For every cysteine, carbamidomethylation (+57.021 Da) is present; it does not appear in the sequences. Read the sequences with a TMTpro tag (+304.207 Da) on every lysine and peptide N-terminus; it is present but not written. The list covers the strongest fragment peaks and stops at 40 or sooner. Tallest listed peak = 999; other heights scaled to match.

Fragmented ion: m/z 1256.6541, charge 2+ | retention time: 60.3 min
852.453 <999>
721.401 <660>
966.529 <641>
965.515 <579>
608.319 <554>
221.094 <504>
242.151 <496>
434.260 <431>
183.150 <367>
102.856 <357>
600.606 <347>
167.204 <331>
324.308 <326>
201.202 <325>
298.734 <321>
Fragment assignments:
ion	m/z
b1	434.26
b3	608.32
b4	721.40
b5	852.45
b6	965.52
internal IQ	242.15
Ranked matches:
1. ESSLMLLDQGLDPLGYEIQS (confidence 90%)
Modified residues: only the fixed ones
Chemical formula: C104[13C]7H179N23[15N]2O38S
Monoisotopic mass: 2511.2739 Da
Mass error: +7.9 ppm
Share of listed intensity explained: 51%
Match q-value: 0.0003
Protein: Nuclear pore complex protein Nup107 (Nup107, Q8BH74)
Precursor neutral mass: 2511.294 Da

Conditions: The analysed material came from Mus musculus. The sample: material: medial prefrontal cortex. Protease used: trypsin. The instrument was Orbitrap Fusion Lumos.